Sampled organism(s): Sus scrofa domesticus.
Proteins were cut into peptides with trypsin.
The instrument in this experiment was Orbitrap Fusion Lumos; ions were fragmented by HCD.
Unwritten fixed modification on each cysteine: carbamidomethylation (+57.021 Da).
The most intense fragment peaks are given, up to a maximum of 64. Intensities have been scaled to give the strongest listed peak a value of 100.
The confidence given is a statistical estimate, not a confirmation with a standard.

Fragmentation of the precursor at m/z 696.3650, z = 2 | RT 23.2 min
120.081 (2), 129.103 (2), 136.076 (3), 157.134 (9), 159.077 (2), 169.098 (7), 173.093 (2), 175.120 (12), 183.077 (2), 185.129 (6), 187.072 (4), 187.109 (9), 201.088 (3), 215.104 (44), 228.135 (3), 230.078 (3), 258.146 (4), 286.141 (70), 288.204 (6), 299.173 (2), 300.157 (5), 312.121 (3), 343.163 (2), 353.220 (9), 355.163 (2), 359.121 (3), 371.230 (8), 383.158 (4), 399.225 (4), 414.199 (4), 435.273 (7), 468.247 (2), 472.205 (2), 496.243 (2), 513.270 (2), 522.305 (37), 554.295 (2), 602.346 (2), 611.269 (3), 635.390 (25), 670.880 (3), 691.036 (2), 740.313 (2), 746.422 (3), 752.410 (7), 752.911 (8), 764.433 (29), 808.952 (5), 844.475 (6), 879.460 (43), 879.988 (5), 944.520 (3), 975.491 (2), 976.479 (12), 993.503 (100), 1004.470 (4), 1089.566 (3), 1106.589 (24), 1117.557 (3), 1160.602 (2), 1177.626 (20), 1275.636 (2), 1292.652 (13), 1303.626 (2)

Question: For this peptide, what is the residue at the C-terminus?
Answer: Arginine, written R.

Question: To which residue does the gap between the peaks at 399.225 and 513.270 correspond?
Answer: Subtraction gives 114.045, which matches the residue mass of asparagine (N) (114.043).

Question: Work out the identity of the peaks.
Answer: y1 +R 175.120 | y2 +L 288.204 | y3 +F 435.273 | y4 +S 522.305 | y5 +I 635.390 | y6 +E 764.433 | y7 +D 879.460 | y8 +N 993.503 | y9 +L 1106.589 | y10 +A 1177.626 | y11 +D 1292.652 | b2 +VD 215.104 | b3 +A 286.141 | b4 +L 399.225 | b5 +N 513.270 | y6-H2O 746.422 | y8-H2O 975.491 | y8-NH3 976.479 | y9-NH3 1089.566 | y10-NH3 1160.602 | y11-NH3 1275.636 | b5-NH3 496.243 | b6-NH3 611.269 | b7-NH3 740.313 | a2 187.109 | a3 258.146 | a4 371.230 | int. AL-CO 157.134 | int. DA-CO 159.077 | int. AL 185.129 | int. DA 187.072 | int. LN 228.135 | int. ND 230.078 | int. ALN 299.173 | int. DAL 300.157 | int. LND 343.163 | int. NDE 359.121 | int. DALN 414.199 | int. LNDE 472.205 | imm F 120.081

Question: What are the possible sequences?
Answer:
1) VDALNDEISFLR, 99%

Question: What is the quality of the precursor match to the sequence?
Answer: From the calculated m/z, 696.3619, an error of +4.5 ppm follows.

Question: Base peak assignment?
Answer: What appears at m/z 993.503 is y8, namely the last 8 residues (NDEISFLR), charge 1+.